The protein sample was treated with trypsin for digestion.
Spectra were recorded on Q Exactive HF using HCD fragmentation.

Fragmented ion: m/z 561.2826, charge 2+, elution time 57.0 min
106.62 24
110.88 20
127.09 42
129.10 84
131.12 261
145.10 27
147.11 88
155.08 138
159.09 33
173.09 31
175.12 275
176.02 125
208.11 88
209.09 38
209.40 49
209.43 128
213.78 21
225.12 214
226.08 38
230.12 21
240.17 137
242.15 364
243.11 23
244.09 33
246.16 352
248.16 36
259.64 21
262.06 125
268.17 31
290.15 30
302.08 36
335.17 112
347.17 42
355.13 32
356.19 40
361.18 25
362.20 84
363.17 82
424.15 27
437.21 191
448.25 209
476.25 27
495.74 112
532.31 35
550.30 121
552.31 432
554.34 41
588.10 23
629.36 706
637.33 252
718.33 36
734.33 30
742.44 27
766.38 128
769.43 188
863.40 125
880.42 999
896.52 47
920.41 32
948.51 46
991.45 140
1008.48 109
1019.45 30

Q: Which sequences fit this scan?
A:
* IQNESIFDR (99%)

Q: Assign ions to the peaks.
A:
m/z 175.12: y1
m/z 290.15: y2
m/z 437.21: y3
m/z 550.30: y4
m/z 637.33: y5
m/z 766.38: y6
m/z 880.42: y7
m/z 1008.48: y8
m/z 242.15: b2
m/z 356.19: b3
m/z 863.40: y7-NH3
m/z 991.45: y8-NH3
m/z 495.74: y8-H2O²⁺
m/z 225.12: b2-NH3
m/z 226.08: internal NE-H2O
m/z 243.11: internal QN
m/z 244.09: internal NE

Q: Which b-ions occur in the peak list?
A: b2 and b3.

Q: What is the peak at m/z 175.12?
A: m/z 175.12 is due to y1, that is, the last residue (R), charge 1+.

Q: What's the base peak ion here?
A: m/z 880.42 corresponds to y7, i.e. the last 7 residues (NESIFDR), charge 1+.